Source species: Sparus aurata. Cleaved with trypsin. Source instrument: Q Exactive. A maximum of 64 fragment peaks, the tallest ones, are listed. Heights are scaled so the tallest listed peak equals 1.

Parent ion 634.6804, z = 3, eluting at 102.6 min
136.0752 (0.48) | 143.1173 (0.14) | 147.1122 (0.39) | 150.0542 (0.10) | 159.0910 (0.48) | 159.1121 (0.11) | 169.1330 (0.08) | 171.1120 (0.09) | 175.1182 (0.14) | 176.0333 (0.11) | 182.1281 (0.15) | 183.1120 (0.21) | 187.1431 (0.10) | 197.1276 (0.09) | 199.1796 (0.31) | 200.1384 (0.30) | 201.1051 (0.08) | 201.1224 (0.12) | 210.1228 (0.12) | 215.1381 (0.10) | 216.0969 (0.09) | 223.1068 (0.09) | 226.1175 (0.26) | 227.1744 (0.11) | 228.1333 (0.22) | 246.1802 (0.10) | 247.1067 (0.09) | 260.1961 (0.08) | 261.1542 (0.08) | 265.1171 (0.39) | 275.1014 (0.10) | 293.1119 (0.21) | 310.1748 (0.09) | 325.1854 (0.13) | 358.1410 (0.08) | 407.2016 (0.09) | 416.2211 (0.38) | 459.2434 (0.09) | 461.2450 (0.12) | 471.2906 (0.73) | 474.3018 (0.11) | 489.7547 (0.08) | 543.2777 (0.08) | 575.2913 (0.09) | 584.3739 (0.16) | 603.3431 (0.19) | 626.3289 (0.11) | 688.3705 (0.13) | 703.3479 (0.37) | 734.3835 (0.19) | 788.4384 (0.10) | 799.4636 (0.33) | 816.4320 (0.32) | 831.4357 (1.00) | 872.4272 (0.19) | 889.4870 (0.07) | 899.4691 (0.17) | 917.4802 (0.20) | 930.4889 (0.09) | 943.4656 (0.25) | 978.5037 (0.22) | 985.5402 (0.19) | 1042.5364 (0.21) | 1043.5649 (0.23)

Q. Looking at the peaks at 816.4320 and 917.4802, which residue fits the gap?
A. Gap 101.0482: threonine (T), residue mass 101.0477.

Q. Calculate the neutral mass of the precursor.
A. Neutral mass: 1901.019 Da; formula: (m/z − 1.00728) × 3.

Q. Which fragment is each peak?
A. [(147.1122, "y1"), (246.1802, "y2"), (471.2906, "y4"), (584.3739, "y5"), (799.4636, "y7"), (985.5402, "y8"), (407.2016, "b3"), (575.2913, "b5"), (703.3479, "b6"), (816.4320, "b7"), (917.4802, "b8"), (459.2434, "b8++"), (899.4691, "b8-H2O"), (543.2777, "b9-H2O++"), (223.1068, "a2"), (788.4384, "a7"), (889.4870, "a8"), (325.1854, "PQV internal"), (136.0752, "imm Y"), (159.0910, "imm W")]

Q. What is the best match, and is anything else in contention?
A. SYRPAQLTWSQLPQVK
ID confidence: 0.99

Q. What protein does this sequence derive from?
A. Rho guanine nucleotide exchange factor (GEF) 16 (ARHGEF16, A0A671TKS1), residues 248 to 263.